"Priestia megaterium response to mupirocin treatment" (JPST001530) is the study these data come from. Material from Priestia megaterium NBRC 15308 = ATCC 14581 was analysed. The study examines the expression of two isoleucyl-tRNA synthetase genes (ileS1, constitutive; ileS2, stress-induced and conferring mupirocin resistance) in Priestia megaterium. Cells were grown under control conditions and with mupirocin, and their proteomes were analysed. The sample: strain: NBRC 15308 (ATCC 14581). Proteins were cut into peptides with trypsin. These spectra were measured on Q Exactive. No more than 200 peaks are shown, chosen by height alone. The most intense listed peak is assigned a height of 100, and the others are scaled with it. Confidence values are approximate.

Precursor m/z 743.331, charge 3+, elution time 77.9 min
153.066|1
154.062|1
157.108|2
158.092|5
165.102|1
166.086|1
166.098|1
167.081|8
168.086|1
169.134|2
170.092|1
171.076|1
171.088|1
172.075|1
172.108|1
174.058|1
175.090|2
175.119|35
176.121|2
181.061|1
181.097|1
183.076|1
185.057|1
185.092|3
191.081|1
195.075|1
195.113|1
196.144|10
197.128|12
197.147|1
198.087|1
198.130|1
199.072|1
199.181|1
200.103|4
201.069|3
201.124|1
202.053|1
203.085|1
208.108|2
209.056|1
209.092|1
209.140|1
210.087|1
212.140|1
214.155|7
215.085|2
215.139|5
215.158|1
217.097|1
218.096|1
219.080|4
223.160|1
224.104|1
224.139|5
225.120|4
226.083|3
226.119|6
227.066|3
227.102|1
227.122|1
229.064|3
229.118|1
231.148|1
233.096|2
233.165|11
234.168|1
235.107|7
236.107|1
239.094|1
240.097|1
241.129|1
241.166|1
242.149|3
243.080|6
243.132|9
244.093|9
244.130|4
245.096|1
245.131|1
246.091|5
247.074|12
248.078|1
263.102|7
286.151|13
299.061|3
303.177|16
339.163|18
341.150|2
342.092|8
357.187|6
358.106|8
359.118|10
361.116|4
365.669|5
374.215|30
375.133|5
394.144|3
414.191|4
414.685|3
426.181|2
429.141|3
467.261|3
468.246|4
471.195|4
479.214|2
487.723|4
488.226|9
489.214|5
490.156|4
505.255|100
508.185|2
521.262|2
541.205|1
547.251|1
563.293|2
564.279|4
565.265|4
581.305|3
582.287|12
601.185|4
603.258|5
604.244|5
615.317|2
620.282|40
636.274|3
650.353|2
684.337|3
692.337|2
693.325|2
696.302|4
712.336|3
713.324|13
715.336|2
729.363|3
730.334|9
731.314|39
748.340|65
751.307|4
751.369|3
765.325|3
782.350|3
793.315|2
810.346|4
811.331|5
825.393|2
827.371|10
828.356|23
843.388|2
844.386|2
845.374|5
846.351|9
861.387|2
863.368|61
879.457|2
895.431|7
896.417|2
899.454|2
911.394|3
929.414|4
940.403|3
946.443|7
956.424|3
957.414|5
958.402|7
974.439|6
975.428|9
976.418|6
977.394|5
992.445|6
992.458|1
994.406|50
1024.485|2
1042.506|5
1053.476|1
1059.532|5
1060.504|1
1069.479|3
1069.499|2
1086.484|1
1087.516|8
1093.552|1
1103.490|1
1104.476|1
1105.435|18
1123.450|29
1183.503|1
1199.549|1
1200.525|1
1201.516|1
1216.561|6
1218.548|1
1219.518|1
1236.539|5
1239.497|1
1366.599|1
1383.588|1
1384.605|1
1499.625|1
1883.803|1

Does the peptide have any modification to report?
None to report.

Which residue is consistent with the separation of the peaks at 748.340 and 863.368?
Gap: 115.028 | Match: aspartate (D) | Residue mass: 115.027

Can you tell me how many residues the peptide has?
18 amino acid residues.

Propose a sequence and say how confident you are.
QLDKNMDFLEMDQDMAQR
ID confidence: 0.99

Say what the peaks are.
y1-H2O (157.11), y1-NH3 (158.09), int(AQ-CO) (172.11), int(MA-CO) (175.09), y1 (175.12), y1 13C (176.12), int(AQ) (200.10), int(LD-CO) (201.12), int(MA) (203.09), a2 (214.16), int(LE-CO) (215.14), a2 13C (215.16), int(NM-CO) (218.10), int(MD-CO) (219.08), b2-H2O (224.14), b2-NH3 (225.12), int(LD) (229.12), int(DF-CO) (235.11), b2 (242.15), int(LE) (243.13), int(DQ) (244.09), int(DK) (244.13), int(DQ) 13C (245.10), int(DK) 13C (245.13), int(NM) (246.09), int(MD) (247.07), int(MD) 13C (248.08), int(DF) (263.10), y2-NH3 (286.15), y2 (303.18), b3-H2O (339.16), y3-NH3 (357.19), int(DQD) (359.12), int(NMD) (361.12), y6-H2O++ (365.67), y3 (374.22), int(MDQ) (375.13), int(MDF) (394.14), b7-H2O++ (414.19), b7-NH3++ (414.69), b4-H2O (467.26), b4-NH3 (468.25), b8-H2O++ (487.72), y4-NH3 (488.23), int(DKNM) (489.21), int(MDQD) (490.16), y4 (505.26), int(NMDF) (508.19), b5-H2O (581.31), b5-NH3 (582.29), y5-NH3 (603.26), y5 (620.28), b6-NH3 (713.32), y6-H2O (730.33), y6-NH3 (731.31), y6 (748.34), b7-H2O (827.37), b7-NH3 (828.36), b7 (845.37), y7 (863.37), b8-H2O (974.44), b8-NH3 (975.43), b8 (992.45), y8 (994.41), b9-H2O (1087.52), y9-H2O (1105.44), y9 (1123.45), b10-H2O (1216.56), y10-NH3 (1219.52), y10 (1236.54)

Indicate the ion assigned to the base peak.
m/z 505.255: y4, the last 4 residues (MAQR), charge 1+.

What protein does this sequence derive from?
FeS assembly ATPase SufC (sufC, A0A0B6A9V2), residues 125 to 142.

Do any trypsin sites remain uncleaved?
1 found, after K4.

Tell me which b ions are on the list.
b2, b7 and b8.